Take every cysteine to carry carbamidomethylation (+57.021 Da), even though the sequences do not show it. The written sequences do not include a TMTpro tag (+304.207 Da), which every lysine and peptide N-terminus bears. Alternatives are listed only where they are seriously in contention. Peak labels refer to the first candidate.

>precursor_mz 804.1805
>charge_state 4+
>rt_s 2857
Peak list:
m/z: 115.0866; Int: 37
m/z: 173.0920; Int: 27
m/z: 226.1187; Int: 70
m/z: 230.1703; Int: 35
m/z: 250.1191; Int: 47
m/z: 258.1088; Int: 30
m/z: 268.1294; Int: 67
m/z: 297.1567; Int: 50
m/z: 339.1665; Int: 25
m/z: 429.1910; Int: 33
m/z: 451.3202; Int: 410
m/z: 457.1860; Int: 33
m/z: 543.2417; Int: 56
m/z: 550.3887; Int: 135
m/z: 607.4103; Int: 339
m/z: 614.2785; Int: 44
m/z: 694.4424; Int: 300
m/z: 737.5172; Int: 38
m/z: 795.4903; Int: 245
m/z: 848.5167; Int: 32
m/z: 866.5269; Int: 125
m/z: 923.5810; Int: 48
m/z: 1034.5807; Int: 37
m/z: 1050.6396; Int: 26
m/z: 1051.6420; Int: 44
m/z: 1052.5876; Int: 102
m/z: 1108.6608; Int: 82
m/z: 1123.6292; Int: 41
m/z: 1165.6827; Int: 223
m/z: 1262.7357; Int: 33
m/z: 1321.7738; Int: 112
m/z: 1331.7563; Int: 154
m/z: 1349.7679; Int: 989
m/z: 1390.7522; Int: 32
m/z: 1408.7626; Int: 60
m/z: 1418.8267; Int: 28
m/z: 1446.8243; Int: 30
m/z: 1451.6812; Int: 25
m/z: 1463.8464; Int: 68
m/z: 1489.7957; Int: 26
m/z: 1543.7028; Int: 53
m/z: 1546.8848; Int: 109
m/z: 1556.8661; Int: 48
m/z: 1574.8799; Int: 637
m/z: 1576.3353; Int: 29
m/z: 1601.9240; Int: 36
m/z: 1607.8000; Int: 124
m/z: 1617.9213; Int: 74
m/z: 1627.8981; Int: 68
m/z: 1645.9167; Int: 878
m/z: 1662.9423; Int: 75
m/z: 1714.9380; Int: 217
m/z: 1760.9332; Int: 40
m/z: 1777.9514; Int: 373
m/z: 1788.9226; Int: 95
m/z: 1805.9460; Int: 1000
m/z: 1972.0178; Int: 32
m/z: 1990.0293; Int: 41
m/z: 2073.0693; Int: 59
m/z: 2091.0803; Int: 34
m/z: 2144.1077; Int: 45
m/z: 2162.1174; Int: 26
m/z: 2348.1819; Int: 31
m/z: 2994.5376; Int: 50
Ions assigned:
173.0920 → int(TA)
226.1187 → int(PQ)
258.1088 → int(EQ)
297.1567 → int(PQA)
339.1665 → int(GPSP)
451.3202 → y1
457.1860 → int(PQAC)
543.2417 → int(PSTAGE)
550.3887 → y2
607.4103 → y3
694.4424 → y4
737.5172 → b1
795.4903 → y5
848.5167 → y6-H2O
866.5269 → y6
923.5810 → b3
1034.5807 → y8-H2O
1051.6420 → b4
1052.5876 → y8
1108.6608 → b5
1123.6292 → y9
1165.6827 → b6
1262.7357 → b7
1321.7738 → a8
1331.7563 → b8-H2O
1349.7679 → b8
1390.7522 → y12-H2O
1408.7626 → y12
1418.8267 → a9
1446.8243 → b9
1546.8848 → a10
1556.8661 → b10-H2O
1574.8799 → b10
1617.9213 → a11
1627.8981 → b11-H2O
1645.9167 → b11
1777.9514 → a12
1788.9226 → b12-NH3
1805.9460 → b12
1972.0178 → b14-H2O
1990.0293 → b14
2073.0693 → b15-H2O
2091.0803 → b15
2144.1077 → b16-H2O
2162.1174 → b16
2348.1819 → b18
Peptide candidates:
1. KGEQGGPSPQACPSTAGEATSGVK [confident, 99%]
Modifications: only the fixed ones
Molecular formula: C117[13C]21H228N32[15N]6O46S
Monoisotopic mass: 3212.6917 Da
Matched intensity: 88%
Backbone bonds with an ion: 20 of 23
Protein: Translation initiation factor eIF2B subunit delta (Eif2b4, Q63186)
Location: 119-142
Organism: Rattus norvegicus

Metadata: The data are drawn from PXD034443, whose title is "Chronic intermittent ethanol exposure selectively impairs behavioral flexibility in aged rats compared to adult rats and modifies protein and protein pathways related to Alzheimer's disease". Sample: Rattus norvegicus. Enzymatic digestion was performed using trypsin. What were the spectra measured on? Q Exactive HF.